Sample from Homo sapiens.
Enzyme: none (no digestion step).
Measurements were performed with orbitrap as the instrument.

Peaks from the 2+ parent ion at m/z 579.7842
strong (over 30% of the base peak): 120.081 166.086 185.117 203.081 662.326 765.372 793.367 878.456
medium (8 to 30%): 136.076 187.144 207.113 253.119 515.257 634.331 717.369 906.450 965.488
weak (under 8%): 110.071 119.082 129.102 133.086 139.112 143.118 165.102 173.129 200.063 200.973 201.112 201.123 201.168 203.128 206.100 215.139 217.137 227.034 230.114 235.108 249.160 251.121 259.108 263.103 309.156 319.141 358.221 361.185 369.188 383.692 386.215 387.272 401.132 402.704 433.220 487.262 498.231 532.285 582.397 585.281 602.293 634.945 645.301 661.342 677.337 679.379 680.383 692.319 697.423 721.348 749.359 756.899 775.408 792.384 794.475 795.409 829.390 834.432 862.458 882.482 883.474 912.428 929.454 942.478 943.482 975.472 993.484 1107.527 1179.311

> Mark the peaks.
120.08 F immonium, 166.09 y1, 230.11 b2, 235.11 y2-H2O, 253.12 y2, 358.22 a3, 369.19 b3-NH3, 386.22 b3, 433.22 int(REF), 487.26 a4, 498.23 b4-NH3, 515.26 b4, 634.33 a5, 645.30 b5-NH3, 662.33 b5, 765.37 a6, 793.37 b6, 878.46 a7, 906.45 b7, 912.43 y7-NH3, 929.45 y7, 965.49 a8, 975.47 b8-H2O, 993.48 b8

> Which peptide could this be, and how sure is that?
TQREFMLSF (high)